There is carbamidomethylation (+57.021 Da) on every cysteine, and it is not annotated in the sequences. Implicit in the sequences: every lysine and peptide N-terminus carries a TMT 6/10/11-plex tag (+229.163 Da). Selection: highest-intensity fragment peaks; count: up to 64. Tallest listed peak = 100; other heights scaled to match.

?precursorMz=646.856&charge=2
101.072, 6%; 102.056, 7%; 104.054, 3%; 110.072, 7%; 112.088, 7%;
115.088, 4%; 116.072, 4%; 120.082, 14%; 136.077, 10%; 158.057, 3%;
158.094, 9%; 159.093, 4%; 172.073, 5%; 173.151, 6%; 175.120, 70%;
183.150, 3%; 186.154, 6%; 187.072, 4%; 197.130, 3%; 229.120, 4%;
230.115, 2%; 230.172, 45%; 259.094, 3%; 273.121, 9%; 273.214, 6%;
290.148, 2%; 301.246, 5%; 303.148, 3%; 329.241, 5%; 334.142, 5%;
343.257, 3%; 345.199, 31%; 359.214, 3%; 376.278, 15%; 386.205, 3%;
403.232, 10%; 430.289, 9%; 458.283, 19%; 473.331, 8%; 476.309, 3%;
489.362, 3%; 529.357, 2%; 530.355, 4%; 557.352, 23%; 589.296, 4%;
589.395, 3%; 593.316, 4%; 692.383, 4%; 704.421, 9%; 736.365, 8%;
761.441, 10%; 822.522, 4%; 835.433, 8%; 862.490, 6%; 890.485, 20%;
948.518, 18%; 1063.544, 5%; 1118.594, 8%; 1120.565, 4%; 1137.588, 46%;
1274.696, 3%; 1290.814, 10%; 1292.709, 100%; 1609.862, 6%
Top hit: DIVFGEIDR (confidence 99%)
Elemental formula: C55[13C]4H94N13[15N]O18 | Calculated mass: 1291.6975 Da | Explained intensity: 68% | Bonds covered: 8 of 8 | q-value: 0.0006 | Protein: NADH-quinone oxidoreductase subunit D (nuoD, Q0KCS7) | Location: 409-417 | Neutral mass: 1291.697 Da | Termini: one end was not made by the enzyme | Order taken from the database: none
What each peak is:
m/z 102.056: immonium E
m/z 112.088: immonium R-NH3
m/z 120.082: immonium F
m/z 158.094: y1-NH3
m/z 175.120: y1
m/z 187.072: GE internal
m/z 229.120: ID internal
m/z 230.172: intact tag
m/z 273.121: y2-NH3
m/z 290.148: y2
m/z 334.142: FGE internal
m/z 345.199: b1
m/z 386.205: y3-NH3
m/z 403.232: y3
m/z 430.289: a2
m/z 458.283: b2
m/z 529.357: a3
m/z 557.352: b3
m/z 589.296: y5
m/z 704.421: b4
m/z 736.365: y6
m/z 761.441: b5
m/z 835.433: y7
m/z 862.490: a6
m/z 890.485: b6
m/z 948.518: y8
m/z 1118.594: b8
m/z 1292.709: precursor

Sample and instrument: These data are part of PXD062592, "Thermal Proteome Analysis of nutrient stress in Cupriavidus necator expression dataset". Taxonomy: Cupriavidus necator H16. Experimental condition: strain: H16; material: cells. The enzyme used for digestion was trypsin. The data come from Q Exactive. Fragment m/z values are singly charged equivalents where a charge could be assigned, and as recorded otherwise.